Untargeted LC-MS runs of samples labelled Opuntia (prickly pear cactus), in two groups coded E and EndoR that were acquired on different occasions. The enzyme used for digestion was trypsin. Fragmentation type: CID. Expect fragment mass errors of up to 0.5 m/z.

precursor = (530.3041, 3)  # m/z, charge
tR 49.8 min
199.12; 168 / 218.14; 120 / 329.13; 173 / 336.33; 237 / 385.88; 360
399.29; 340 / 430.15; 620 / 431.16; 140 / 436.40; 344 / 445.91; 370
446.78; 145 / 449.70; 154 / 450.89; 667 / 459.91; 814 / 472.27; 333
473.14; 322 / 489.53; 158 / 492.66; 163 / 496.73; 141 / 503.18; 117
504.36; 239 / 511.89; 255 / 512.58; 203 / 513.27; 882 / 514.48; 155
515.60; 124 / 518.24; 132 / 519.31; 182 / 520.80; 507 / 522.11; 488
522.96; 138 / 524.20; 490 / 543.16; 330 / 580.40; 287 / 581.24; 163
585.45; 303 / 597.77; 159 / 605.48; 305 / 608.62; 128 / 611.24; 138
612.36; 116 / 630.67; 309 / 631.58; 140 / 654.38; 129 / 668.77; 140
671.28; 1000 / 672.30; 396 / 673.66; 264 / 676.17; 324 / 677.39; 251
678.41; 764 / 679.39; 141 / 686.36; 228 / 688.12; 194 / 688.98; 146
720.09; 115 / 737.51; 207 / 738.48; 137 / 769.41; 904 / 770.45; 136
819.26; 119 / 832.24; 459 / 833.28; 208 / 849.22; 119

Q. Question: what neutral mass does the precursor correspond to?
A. Applying (m/z − 1.00728) × 3 yields 1587.890 Da.

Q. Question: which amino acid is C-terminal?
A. Lysine, written K.

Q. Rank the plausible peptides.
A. VDKVYLTVQLPDAK
Probability correct: 99%

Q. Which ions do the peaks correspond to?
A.
218.14 y2
336.33 y6^2
385.88 y7^2
430.15 y4
431.16 y4 M+1
436.40 y8^2
459.91 b8^2
492.66 y9^2
543.16 y5
580.40 b10^2
671.28 y6
672.30 y6 M+1
686.36 b12^2
688.12 y12^2
819.26 b7

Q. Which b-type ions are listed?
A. b7, b8, b10 and b12.